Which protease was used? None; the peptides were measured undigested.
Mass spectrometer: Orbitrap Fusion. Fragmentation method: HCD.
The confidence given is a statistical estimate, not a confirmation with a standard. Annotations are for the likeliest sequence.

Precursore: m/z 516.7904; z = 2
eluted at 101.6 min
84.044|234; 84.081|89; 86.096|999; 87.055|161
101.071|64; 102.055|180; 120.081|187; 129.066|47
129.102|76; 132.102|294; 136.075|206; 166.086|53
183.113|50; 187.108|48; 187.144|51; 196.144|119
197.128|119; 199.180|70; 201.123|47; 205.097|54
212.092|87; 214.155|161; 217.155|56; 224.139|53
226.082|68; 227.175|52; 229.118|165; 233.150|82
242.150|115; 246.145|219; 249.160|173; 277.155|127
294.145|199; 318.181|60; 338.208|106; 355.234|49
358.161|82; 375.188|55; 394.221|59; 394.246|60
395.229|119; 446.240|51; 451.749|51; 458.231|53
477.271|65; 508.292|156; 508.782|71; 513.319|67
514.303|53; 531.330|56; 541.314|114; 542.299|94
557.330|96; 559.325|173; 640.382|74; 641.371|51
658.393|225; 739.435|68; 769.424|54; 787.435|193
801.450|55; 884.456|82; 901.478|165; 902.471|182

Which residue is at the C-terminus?
Leucine or isoleucine, L/I.

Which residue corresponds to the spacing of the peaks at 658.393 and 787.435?
Gap of 129.042 observed, consistent with residue mass 129.043 for glutamate (E).

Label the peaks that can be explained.
132.102 [y1 +L] | 246.145 [y2 +N] | 375.188 [y3 +E] | 242.150 [b2 +QI] | 355.234 [b3 +L] | 559.325 [b5 +GF] | 658.393 [b6 +V] | 787.435 [b7 +E] | 901.478 [b8 +N] | 229.118 [y2-NH3] | 358.161 [y3-NH3] | 224.139 [b2-H2O] | 338.208 [b3-NH3] | 394.246 [b4-H2O] | 395.229 [b4-NH3] | 541.314 [b5-H2O] | 542.299 [b5-NH3] | 640.382 [b6-H2O] | 641.371 [b6-NH3] | 769.424 [b7-H2O] | 884.456 [b8-NH3] | 101.071 [a1] | 214.155 [a2] | 531.330 [a5] | 199.180 [internal-IL-CO] | 205.097 [internal-GF] | 227.175 [internal-IL] | 318.181 [internal-LGF] | 84.044 [imm(E-H2O)] | 86.096 [imm(L/I)] | 87.055 [imm(N)] | 102.055 [imm(E)] | 120.081 [imm(F)]

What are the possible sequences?
QILGFVENL [0.99]